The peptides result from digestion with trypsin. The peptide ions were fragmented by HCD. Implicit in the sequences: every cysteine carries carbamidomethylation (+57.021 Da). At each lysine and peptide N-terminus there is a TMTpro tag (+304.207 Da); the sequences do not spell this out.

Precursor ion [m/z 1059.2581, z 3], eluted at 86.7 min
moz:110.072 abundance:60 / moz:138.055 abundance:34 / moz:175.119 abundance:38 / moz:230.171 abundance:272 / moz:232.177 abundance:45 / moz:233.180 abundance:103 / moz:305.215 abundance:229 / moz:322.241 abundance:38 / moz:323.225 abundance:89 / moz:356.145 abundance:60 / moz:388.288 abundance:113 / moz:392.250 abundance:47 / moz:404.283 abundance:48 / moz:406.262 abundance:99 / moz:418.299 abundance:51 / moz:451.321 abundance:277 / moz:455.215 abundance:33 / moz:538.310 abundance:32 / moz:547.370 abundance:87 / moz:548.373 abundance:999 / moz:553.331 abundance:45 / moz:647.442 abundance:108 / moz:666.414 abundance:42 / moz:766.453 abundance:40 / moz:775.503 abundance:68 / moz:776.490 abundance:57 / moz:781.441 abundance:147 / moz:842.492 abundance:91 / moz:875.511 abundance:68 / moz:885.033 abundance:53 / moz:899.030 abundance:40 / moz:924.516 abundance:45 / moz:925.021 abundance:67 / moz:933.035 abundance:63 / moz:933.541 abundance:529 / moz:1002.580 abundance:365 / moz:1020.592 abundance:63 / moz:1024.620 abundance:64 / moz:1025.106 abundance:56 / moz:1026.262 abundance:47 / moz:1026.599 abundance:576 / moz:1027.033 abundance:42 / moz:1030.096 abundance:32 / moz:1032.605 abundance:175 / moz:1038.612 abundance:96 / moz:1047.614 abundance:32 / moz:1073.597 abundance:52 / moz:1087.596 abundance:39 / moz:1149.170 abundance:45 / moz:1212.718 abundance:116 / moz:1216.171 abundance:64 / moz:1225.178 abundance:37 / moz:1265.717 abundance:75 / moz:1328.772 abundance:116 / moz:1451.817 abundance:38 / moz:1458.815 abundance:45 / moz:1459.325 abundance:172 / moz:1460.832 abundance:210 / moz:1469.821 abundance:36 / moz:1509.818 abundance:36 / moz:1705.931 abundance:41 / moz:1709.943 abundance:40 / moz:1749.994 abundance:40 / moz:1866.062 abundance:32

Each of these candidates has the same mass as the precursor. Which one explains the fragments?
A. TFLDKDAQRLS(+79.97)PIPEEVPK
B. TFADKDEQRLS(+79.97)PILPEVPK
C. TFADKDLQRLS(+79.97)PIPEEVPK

Choice A, TFLDKDAQRLS(+79.97)PIPEEVPK.

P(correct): 99%
Fragment matches: 548.373 = y2, 1026.599 = precursor-H3PO4+++, 933.541 = b11-H3PO4++, 1002.580 = y6, 451.321 = y1, 305.215 = tag ion, 781.441 = b4, 1212.718 = y8, 1328.772 = b6, 647.442 = y3, 406.262 = b1, 1038.612 = b13-H3PO4++, 842.492 = b9++, 1265.717 = b17-H3PO4++, 875.511 = y13-H3PO4++, 1216.171 = b16-H3PO4++, 933.035 = y14-H3PO4++, 356.145 = int. PEE, 776.490 = y4, 553.331 = b2, 1149.170 = y15-H3PO4++, 666.414 = b3, 899.030 = b10++, 1087.596 = b13++, 455.215 = int. PEEV, 1866.062 = b11-H3PO4